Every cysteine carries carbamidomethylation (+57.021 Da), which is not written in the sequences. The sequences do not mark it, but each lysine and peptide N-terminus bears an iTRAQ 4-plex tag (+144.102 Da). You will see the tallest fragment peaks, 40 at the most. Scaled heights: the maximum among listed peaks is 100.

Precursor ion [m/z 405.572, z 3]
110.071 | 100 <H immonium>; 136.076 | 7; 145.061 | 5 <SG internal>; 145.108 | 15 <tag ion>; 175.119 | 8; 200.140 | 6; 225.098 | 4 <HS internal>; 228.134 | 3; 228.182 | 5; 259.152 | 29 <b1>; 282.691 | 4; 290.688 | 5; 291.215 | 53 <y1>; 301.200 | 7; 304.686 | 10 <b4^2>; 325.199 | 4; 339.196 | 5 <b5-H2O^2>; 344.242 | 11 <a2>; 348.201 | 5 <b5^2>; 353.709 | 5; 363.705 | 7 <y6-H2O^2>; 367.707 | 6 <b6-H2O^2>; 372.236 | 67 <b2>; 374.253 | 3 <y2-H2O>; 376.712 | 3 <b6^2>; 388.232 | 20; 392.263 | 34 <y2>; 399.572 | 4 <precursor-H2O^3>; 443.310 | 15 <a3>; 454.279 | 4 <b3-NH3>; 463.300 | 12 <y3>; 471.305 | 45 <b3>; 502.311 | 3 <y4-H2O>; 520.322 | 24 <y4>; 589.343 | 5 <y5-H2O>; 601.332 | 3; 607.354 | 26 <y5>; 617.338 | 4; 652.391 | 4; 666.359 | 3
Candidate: NLVHSGATK (99%)
Elemental formula: C47[13C]6H91N15[15N]2O15 | Intensity explained: 85% | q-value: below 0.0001 | Species: Mus musculus | Order taken from the database: none

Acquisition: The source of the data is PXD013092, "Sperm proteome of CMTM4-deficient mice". Sample: Mus musculus. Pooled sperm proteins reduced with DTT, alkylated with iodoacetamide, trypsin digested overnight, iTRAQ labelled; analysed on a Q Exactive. The sample: material: sperm; itraq mix: Cmtm4 knockout and wild type. The protein sample was treated with trypsin for digestion. Analysis was carried out on Q Exactive.